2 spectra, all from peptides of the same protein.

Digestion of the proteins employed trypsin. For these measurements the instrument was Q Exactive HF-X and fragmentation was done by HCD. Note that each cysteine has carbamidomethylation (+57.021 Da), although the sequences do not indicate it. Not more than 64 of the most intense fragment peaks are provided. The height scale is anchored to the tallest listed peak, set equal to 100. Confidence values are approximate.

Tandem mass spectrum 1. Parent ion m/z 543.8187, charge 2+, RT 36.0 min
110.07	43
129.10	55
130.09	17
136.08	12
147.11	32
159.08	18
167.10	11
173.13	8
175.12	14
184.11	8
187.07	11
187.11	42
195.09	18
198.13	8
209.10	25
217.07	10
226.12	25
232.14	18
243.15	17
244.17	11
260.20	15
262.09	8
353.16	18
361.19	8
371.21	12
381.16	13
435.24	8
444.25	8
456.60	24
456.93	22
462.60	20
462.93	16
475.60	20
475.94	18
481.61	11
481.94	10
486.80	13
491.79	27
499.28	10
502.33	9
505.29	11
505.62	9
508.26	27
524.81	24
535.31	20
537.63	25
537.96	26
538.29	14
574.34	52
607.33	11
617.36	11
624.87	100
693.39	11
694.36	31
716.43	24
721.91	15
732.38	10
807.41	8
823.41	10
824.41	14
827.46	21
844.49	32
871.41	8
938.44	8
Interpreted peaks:
  129.10 y1-18
  130.09 y1-17
  147.11 y1
  226.12 b2-17
  243.15 b2
  260.20 y2
  371.21 b3
  486.80 y8^2
  502.33 y4
  535.31 parent-17^2
  617.36 y5
  716.43 y6
  827.46 y7-17
  844.49 y7
Leading candidate: NKQVDELLK - 0.99
Further peaks fit a co-eluting peptide: M(ox)NESVFEGR (2+), giving y1 175.12, y2 232.14, b2 262.09, y3 361.19, y4 508.26, y5 607.33, y6 694.36, y7 823.41

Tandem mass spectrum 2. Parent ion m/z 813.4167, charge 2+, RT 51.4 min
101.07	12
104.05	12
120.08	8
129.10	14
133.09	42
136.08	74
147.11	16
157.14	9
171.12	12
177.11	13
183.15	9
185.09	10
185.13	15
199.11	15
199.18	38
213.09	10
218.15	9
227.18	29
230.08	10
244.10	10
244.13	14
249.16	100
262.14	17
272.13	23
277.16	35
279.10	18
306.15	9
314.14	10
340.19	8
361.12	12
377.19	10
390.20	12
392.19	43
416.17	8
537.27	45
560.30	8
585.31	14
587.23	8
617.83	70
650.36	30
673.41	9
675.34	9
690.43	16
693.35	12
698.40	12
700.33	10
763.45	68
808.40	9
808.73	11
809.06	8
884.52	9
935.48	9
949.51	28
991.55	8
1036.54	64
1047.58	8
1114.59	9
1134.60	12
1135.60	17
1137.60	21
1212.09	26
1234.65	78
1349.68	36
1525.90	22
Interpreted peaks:
  101.07 Q immonium
  120.08 F immonium
  129.10 y1-18
  136.08 Y immonium
  147.11 y1
  171.12 int. PT-28
  185.09 int. DP-28
  199.11 int. PT
  199.18 int. II-28
  213.09 int. DP
  227.18 int. II
  244.10 int. QD
  244.13 y2-18
  249.16 a2
  262.14 y2
  277.16 b2
  279.10 int. YD
  314.14 int. DPT
  390.20 y3
  392.19 b3
  537.27 y4
  560.30 y10-18^2
  617.83 y11^2
  650.36 y5
  675.34 y12^2
  763.45 y6
  949.51 y8
  1036.54 y9
  1137.60 y10
  1234.65 y11
  1349.68 y12
Leading candidate: LYDPTSGEIIFQDK - 0.99

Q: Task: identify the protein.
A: ATP-binding cassette domain-containing protein (RAK27_07300, A0AAW9JS76, Carnobacterium maltaromaticum).

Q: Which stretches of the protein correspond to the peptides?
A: LYDPTSGEIIFQDK (61-74), NKQVDELLK (130-138).

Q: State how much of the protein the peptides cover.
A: Coverage = 23/313 residues = 7%.